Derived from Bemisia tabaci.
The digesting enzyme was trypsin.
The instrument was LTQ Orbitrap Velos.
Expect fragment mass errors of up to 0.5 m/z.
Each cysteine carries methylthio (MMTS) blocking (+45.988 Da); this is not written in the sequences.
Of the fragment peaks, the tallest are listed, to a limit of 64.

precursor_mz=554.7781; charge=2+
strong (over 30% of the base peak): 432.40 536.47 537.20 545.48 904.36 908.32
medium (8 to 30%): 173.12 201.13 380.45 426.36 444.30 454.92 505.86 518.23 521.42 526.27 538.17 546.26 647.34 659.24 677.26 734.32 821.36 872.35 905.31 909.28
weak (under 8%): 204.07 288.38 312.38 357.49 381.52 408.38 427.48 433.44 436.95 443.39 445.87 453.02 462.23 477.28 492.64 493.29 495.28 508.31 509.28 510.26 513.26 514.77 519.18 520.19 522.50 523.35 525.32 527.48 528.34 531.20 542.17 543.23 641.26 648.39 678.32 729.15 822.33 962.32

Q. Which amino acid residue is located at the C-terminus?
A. K = lysine.

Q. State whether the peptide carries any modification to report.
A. None.

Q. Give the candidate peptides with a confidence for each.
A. SISSSSQPSTK, almost certain

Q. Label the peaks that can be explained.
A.
ion	m/z
a2	173.12
b2	201.13
y4	432.40
y4 M+1	433.44
y9^2	454.92
b5	462.23
b6-H2O	531.20
y5-H2O	542.17
y5-NH3	543.23
precursor-H2O^2	545.48
y6	647.34
y6 M+1	648.39
b7-H2O	659.24
b7	677.26
b7 M+1	678.32
y7	734.32
y8	821.36
y8 M+1	822.33
y9	908.32
y9 M+1	909.28
b10	962.32

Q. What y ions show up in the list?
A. y4, y6, y7, y8 and y9.

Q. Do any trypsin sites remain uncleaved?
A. No.